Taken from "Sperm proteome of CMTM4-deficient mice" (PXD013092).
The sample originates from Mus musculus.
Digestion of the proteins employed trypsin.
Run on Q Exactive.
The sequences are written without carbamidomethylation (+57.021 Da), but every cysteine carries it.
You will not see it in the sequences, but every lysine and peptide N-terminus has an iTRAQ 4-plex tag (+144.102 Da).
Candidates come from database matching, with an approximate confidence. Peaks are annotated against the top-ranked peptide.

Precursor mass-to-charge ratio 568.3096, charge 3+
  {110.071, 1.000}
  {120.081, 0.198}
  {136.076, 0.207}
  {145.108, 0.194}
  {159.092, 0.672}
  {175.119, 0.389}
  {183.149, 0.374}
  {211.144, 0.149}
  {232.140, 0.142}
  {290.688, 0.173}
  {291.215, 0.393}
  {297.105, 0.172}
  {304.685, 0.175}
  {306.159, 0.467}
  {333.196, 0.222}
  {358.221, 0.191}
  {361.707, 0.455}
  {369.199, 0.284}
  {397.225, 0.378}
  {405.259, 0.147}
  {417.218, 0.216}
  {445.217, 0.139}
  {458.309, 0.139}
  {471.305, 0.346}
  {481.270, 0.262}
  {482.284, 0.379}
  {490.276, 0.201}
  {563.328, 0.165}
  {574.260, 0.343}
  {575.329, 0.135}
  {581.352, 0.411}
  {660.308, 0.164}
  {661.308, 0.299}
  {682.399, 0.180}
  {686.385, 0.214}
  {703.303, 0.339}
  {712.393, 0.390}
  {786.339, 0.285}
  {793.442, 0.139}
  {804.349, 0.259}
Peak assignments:
417.22 y4
358.22 b2 +VN
471.31 b3 +I
304.69 b4++ +H
333.20 b5++ +G
361.71 b6++ +G
793.44 b7 +A
397.23 b7++
490.28 b9++ +VS
575.33 b11++ +LG
481.27 b9-H2O++
110.07 imm H
145.11 cleaved tag
Peptide call: VNIHGGAVSLGHPIGM
Assignment confidence: almost certain
Close rivals: none close
Mods: only the fixed ones | Theoretical neutral mass: 1701.9106 Da | Precursor mass error: -2.2 ppm | Explained intensity: 34% | Backbone bonds with an ion: 9 of 15 | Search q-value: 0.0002 | Species: Mus musculus | Stretches of unproven order: V1-N2, V8-S9, L10-G11, P13-M16